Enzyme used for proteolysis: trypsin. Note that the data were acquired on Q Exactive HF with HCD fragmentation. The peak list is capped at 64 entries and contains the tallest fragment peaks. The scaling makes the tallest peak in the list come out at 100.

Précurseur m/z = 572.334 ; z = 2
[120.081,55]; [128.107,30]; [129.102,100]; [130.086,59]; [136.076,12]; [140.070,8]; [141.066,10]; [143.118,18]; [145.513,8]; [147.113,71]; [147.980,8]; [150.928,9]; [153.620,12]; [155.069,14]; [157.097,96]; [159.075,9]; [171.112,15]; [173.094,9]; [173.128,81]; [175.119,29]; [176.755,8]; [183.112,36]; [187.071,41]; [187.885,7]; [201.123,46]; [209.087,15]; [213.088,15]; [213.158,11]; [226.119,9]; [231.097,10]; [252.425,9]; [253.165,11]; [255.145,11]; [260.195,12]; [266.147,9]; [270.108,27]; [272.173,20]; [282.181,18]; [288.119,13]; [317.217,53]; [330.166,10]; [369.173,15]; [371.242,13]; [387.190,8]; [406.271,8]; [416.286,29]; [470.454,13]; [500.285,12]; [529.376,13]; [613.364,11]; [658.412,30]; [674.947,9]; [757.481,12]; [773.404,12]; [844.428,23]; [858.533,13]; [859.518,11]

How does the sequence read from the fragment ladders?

The neutral mass is 1142.653 Da for the 2+ precursor at m/z 572.334.

y series, read from the C-terminus, beginning at water plus a proton (19.018):
y1 147.113: +128.095 = K
y2 260.195: +113.082 = L/I
y3 317.217: +57.022 = G
y4 416.286: +99.069 = V
y5 529.376: +113.090 = L/I
y6 658.412: +129.036 = E
y7 757.481: +99.069 = V
y8 858.533: +101.052 = T
Interval from the last y ion to the full peptide (MH+): 285.13 = possibly E + R

b ladder (N-terminus first), start = proton (1.007):
b? 157.097: +156.090 = possibly R, or G + V
b? 387.190: +230.093 = possibly E + T, or M + V

Between the cleavages of b 157.097 and y 858.533, by the precursor mass: 129.04 = E

Reading, N- to C-terminus: [156.090 Da]ETVELVGLK (unresolved stretches are given as masses). I and L are not distinguished.

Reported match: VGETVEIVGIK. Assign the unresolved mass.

156.090: VG, 156.090 by calculation
The whole peptide comes to 1142.655 Da, against 1142.653 measured.

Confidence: 0.99
Ion assignments:
| m/z | ion |
|---|---|
| 147.113 | y1 |
| 260.195 | y2 |
| 317.217 | y3 |
| 416.286 | y4 |
| 529.376 | y5 |
| 658.412 | y6 |
| 757.481 | y7 |
| 858.533 | y8 |
| 157.097 | b2 |
| 387.190 | b4 |
| 130.086 | y1-NH3 |
| 369.173 | b4-H2O |
| 129.102 | a2 |
| 143.118 | internal GI-CO |
| 159.075 | internal GE-CO |
| 171.112 | internal GI |
| 173.128 | internal TV-CO |
| 183.112 | internal TV-H2O |
| 187.071 | internal GE |
| 201.123 | internal TV |
| 213.088 | internal ET-H2O |
| 213.158 | internal IV |
| 231.097 | internal ET |
| 270.108 | internal GET-H2O |
| 288.119 | internal GET |
| 330.166 | internal ETV |